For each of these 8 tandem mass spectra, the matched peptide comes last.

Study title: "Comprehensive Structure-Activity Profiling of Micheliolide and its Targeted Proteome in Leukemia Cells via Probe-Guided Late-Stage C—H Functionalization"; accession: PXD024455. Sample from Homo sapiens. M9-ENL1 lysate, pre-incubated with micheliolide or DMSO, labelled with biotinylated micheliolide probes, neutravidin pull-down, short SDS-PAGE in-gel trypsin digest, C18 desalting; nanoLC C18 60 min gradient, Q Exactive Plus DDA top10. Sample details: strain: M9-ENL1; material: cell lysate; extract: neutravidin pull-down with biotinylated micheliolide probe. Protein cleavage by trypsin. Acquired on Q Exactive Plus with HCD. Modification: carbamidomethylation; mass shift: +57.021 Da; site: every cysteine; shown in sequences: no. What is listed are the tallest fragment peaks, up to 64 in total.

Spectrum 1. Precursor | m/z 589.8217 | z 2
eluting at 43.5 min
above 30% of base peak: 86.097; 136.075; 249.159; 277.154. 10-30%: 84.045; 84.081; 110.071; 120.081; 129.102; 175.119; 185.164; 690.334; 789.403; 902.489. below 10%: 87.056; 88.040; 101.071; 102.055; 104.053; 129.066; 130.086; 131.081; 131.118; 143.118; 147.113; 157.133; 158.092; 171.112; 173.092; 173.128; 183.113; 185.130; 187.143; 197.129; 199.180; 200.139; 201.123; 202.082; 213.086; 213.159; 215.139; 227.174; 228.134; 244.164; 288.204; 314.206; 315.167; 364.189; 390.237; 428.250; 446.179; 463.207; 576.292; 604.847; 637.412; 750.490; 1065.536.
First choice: LYLVNLCQR 0.99
Modified residues: only the fixed ones | Precursor mass error: +0.9 ppm | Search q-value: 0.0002 | From protein: E3 ubiquitin-protein ligase RNF213 (RNF213, Q63HN8) | Species: Homo sapiens
Annotation: 84.045 -> Imm-Q-NH3, 86.097 -> Imm-L/I, 87.056 -> Imm-N, 101.071 -> Imm-Q, 136.075 -> Imm-Y, 158.092 -> y1-NH3, 175.119 -> y1, 185.164 -> int(LV-CO), 200.139 -> int(NL-CO), 213.159 -> int(LV), 228.134 -> int(NL), 249.159 -> a2, 277.154 -> b2, 390.237 -> b3, 446.179 -> y3-NH3, 463.207 -> y3, 576.292 -> y4, 690.334 -> y5, 789.403 -> y6, 902.489 -> y7

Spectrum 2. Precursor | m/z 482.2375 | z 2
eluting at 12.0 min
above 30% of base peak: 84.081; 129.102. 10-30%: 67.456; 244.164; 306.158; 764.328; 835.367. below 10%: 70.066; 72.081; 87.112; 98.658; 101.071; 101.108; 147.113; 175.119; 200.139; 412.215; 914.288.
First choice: KAQNSEMR 0.99
Modified residues: none | Precursor mass error: +0.1 ppm | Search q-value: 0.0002 | From protein: Kinesin-like protein KIF2C (KIF2C, Q99661) | Species: Homo sapiens
Annotation: 84.081 -> Imm-K-NH3, 101.071 -> Imm-Q, 101.108 -> a1, 175.119 -> y1, 200.139 -> b2, 306.158 -> y2, 764.328 -> y6, 835.367 -> y7

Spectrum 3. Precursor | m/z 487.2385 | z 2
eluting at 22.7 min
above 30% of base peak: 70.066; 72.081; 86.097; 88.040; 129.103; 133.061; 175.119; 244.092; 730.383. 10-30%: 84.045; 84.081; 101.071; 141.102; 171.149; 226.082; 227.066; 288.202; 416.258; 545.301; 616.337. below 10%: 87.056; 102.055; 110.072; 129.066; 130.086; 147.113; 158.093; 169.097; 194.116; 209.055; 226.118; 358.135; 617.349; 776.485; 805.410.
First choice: DQNAEQIR 0.99
Modified residues: none | Precursor mass error: -0.0 ppm | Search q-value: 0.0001 | From protein: Translocation protein SEC63 homolog (SEC63, Q9UGP8) | Species: Homo sapiens
Annotation: 84.045 -> Imm-E-H2O, 86.097 -> Imm-L/I, 87.056 -> Imm-N, 88.040 -> a1, 101.071 -> Imm-Q, 102.055 -> Imm-E, 158.093 -> y1-NH3, 175.119 -> y1, 226.082 -> b2-H2O, 227.066 -> b2-NH3, 244.092 -> b2, 288.202 -> y2, 358.135 -> b3, 416.258 -> y3, 545.301 -> y4, 616.337 -> y5, 730.383 -> y6

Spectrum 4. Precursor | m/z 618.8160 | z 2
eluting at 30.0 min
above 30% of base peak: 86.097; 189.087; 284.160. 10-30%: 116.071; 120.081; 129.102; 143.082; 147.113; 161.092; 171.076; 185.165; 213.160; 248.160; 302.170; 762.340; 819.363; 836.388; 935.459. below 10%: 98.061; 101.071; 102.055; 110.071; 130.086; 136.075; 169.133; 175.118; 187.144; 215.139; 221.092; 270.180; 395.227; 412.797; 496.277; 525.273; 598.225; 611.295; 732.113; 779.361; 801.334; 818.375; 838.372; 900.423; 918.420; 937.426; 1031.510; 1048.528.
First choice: TSIEEKMTAAR 0.85
Modified residues: none | Precursor mass error: -0.4 ppm | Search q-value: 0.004 | From protein: E3 ubiquitin-protein ligase RNF216 (RNF216, Q9NWF9) | Species: Homo sapiens
Annotation: 86.097 -> Imm-L/I, 102.055 -> Imm-E, 143.082 -> int(AA), 161.092 -> a2, 171.076 -> b2-H2O, 175.118 -> y1, 189.087 -> b2, 284.160 -> b3-H2O, 302.170 -> b3, 935.459 -> y8, 1031.510 -> y9-NH3

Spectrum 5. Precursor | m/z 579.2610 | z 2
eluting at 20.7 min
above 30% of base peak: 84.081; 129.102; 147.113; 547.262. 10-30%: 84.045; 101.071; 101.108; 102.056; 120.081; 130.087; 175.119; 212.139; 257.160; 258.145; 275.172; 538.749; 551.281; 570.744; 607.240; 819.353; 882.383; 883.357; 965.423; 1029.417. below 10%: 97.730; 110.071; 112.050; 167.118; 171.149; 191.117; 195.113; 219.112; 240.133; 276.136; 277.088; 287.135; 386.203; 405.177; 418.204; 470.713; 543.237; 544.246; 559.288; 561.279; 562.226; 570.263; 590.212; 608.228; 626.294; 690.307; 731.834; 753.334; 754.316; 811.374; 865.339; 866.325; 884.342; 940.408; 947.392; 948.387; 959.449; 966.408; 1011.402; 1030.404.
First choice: KM(ox)ESDFEQK 0.99
Modified residues: oxidation on M2 | Precursor mass error: +0.4 ppm | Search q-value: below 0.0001 | From protein: Protein diaphanous homolog 1 (DIAPH1, O60610) | Species: Homo sapiens
Annotation: 84.045 -> Imm-E-H2O, 84.081 -> Imm-K-NH3, 101.071 -> Imm-Q, 101.108 -> a1, 102.056 -> Imm-E, 120.081 -> Imm-F, 129.102 -> y1-H2O, 130.087 -> y1-NH3, 147.113 -> y1, 212.139 -> b2-CH4SO, 257.160 -> y2-H2O, 258.145 -> y2-NH3, 275.172 -> y2, 276.136 -> b2, 386.203 -> y3-H2O, 405.177 -> b3, 543.237 -> b5-CH4SO, 547.262 -> precursor-CH4SO++, 551.281 -> y4, 570.263 -> precursor-H2O++, 570.744 -> precursor-NH3++, 590.212 -> b5-NH3, 607.240 -> b5, 690.307 -> b6-CH4SO, 753.334 -> y6, 754.316 -> b6, 819.353 -> b7-CH4SO, 865.339 -> b7-H2O, 866.325 -> b7-NH3, 882.383 -> y7, 883.357 -> b7, 965.423 -> y8-CH4SO, 1011.402 -> b8, 1029.417 -> y8

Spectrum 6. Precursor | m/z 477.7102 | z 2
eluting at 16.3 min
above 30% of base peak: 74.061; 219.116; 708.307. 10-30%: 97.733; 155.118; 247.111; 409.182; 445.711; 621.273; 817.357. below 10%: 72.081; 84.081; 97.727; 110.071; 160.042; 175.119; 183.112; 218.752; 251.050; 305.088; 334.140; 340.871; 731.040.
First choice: M(ox)VSGCQTR 0.90
Modified residues: oxidation on M1 | Precursor mass error: -0.0 ppm | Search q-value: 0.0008 | From protein: Leucine-rich repeat-containing protein 47 (LRRC47, Q8N1G4) | Species: Homo sapiens
Annotation: 72.081 -> Imm-V, 74.061 -> Imm-T, 175.119 -> y1, 183.112 -> b2-CH4SO, 219.116 -> a2, 247.111 -> b2, 305.088 -> int(SGC), 334.140 -> b3, 445.711 -> precursor-CH4SO++, 621.273 -> y5, 708.307 -> y6

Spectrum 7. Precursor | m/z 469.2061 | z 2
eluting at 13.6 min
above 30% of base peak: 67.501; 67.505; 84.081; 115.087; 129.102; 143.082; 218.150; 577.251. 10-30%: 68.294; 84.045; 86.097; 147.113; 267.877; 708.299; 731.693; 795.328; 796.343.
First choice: AASMDNNSK 0.99
Modified residues: none | Precursor mass error: +0.6 ppm | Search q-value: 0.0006 | From protein: Forkhead box protein O1 (FOXO1, Q12778) | Species: Homo sapiens
Annotation: 84.081 -> Imm-K-NH3, 115.087 -> a2, 129.102 -> y1-H2O, 143.082 -> b2, 147.113 -> y1, 577.251 -> y5, 708.299 -> y6, 795.328 -> y7

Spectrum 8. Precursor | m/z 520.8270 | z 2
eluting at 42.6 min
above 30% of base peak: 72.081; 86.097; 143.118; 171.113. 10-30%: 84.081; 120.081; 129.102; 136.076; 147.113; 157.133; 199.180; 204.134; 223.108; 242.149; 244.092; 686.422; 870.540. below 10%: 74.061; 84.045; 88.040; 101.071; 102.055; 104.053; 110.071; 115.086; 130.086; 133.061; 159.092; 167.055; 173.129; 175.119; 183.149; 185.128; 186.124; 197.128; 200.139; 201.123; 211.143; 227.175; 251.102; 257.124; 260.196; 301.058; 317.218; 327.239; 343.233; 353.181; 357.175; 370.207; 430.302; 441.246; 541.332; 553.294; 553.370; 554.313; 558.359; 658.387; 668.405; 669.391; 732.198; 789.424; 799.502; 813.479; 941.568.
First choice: VAAIQQILGK 0.99
Modified residues: none | Precursor mass error: +0.4 ppm | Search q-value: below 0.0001 | From protein: Superkiller complex protein 3 (SKIC3, Q6PGP7) | Species: Homo sapiens
Annotation: 72.081 -> Imm-V, 84.045 -> Imm-Q-NH3, 84.081 -> Imm-K-NH3, 86.097 -> Imm-L/I, 101.071 -> Imm-Q, 129.102 -> y1-H2O, 130.086 -> y1-NH3, 143.118 -> a2, 147.113 -> y1, 157.133 -> int(AI-CO), 171.113 -> b2, 185.128 -> int(AI), 186.124 -> y2-H2O, 199.180 -> int(IL-CO), 204.134 -> y2, 227.175 -> int(IL), 242.149 -> b3, 257.124 -> int(QQ), 317.218 -> y3, 370.207 -> int(IQQ), 430.302 -> y4, 441.246 -> int(AIQQ), 541.332 -> y5-NH3, 558.359 -> y5, 669.391 -> y6-NH3, 686.422 -> y6, 799.502 -> y7, 870.540 -> y8, 941.568 -> y9